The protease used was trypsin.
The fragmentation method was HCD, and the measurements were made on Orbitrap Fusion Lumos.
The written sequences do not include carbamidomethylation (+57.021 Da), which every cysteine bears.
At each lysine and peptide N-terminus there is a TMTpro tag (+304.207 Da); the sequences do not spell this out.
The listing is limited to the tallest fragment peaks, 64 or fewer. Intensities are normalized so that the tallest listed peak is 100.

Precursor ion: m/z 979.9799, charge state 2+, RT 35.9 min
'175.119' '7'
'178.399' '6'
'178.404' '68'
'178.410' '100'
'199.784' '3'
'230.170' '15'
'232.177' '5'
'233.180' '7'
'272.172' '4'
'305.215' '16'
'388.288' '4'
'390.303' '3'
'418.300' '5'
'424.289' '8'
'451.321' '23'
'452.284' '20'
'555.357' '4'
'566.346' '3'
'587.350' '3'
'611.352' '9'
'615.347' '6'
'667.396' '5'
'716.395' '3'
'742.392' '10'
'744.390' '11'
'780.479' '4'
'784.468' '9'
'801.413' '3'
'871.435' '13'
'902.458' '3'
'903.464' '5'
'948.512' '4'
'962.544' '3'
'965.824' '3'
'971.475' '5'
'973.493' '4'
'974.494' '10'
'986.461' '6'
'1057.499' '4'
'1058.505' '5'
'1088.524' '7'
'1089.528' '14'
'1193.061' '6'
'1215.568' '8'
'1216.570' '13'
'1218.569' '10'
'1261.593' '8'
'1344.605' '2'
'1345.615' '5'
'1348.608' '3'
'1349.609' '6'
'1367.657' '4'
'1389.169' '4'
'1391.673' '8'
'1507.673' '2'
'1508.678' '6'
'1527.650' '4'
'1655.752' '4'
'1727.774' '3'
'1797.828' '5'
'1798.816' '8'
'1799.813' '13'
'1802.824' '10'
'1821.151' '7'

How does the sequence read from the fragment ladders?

For precursor m/z 979.9799 and charge 2+: neutral mass 1957.945 Da.

In the y series, reading runs from the C-terminus and begins at water plus a proton (19.018):
y1 451.321: +432.303 = K(+304.21)
y2 611.352: +160.031 = C(+57.02)
y3 742.392: +131.040 = M
y4 871.435: +129.043 = E
y5 986.461: +115.026 = D
y6 1057.499: +71.038 = A
y8 1215.568: +158.069 = a gap, perhaps A + S, or G + T
y9 1344.605: +129.037 = E
y10 1507.673: +163.068 = Y
Delta (MH+ - last y): 451.28 = F with the terminal +304.21

From a start of one proton (1.007), the b ions read from the N-terminal end:
b1 452.284: +451.277 = F with the terminal +304.21
b2 615.347: +163.063 = Y
b3 744.390: +129.043 = E
b4 801.413: +57.023 = G
b5 902.458: +101.045 = T
b6 973.493: +71.035 = A
b7 1088.524: +115.031 = D
b9 1348.608: +260.084 = a gap, perhaps E + M
Going from the last b ion to the whole peptide (MH+ minus water): 592.33 = a gap, perhaps C(+57.02) + K(+304.21)

The matching peptide is FYEGTADEMCK; 1957.941 Da is its calculated mass.

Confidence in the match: confident
Explained peaks:
  451.32 y1+
  611.35 y2+
  742.39 y3+
  871.44 y4+
  986.46 y5+
  1057.50 y6+
  1215.57 y8+
  1344.61 y9+
  1507.67 y10+
  452.28 b1+
  615.35 b2+
  744.39 b3+
  801.41 b4+
  902.46 b5+
  973.49 b6+
  1088.52 b7+
  1348.61 b9+
  424.29 a1+
  587.35 a2+
  716.40 a3+
  305.22 cleaved tag
  1058.51 y6+ iso1